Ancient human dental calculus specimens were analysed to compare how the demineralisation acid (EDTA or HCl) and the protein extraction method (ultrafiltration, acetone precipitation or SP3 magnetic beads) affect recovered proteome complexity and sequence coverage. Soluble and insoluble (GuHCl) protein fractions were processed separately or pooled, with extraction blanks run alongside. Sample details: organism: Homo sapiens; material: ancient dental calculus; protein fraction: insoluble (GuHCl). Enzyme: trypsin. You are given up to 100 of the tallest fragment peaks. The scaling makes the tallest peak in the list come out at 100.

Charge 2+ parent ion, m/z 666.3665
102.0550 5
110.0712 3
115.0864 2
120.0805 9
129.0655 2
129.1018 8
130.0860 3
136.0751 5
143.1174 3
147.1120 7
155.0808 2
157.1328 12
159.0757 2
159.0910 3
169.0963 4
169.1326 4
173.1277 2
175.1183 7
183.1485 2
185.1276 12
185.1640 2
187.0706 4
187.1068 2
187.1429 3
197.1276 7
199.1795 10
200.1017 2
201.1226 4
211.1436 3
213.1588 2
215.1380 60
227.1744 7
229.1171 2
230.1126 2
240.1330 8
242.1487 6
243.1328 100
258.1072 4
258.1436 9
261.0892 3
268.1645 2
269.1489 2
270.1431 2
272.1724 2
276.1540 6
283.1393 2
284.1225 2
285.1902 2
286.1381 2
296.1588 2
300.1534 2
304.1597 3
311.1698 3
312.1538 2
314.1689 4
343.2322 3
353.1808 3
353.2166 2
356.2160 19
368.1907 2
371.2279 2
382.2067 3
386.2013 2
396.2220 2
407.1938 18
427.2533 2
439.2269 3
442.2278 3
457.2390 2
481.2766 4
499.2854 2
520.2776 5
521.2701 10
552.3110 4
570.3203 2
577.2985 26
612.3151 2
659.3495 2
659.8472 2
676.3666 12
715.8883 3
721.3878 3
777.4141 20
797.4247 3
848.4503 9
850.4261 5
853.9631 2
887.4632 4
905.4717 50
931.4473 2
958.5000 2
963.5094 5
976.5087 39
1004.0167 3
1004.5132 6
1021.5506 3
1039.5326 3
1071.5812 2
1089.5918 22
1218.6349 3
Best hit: LELAGATVGIMEK, 0.99
Chemical formula: C58H102N14O19S
Share of listed intensity explained: 69%
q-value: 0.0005
Observed mass: 1330.718 Da
Matched peaks: 147.1120: y(1); 276.1540: y(2); 407.1938: y(3); 520.2776: y(4); 577.2985: y(5); 676.3666: y(6); 777.4141: y(7); 848.4503: y(8); 905.4717: y(9); 976.5087: y(10); 1089.5918: y(11); 1218.6349: y(12); 243.1328: b(2); 356.2160: b(3); 427.2533: b(4); 129.1018: y(1)-H2O; 130.0860: y(1)-NH3; 258.1436: y(2)-H2O; 887.4632: y(9)-H2O; 958.5000: y(10)-H2O; 1071.5812: y(11)-H2O; 215.1380: a(2); 129.0655: internal AG; 157.1328: internal LA-CO; 173.1277: internal TV-CO; 185.1276: internal LA; 200.1017: internal AGA; 201.1226: internal TV; 230.1126: internal GAT; 242.1487: internal LAG; 261.0892: internal ME; 296.1588: internal ELA-H2O; 314.1689: internal ELA; 371.2279: internal TVGI; 102.0550: immonium E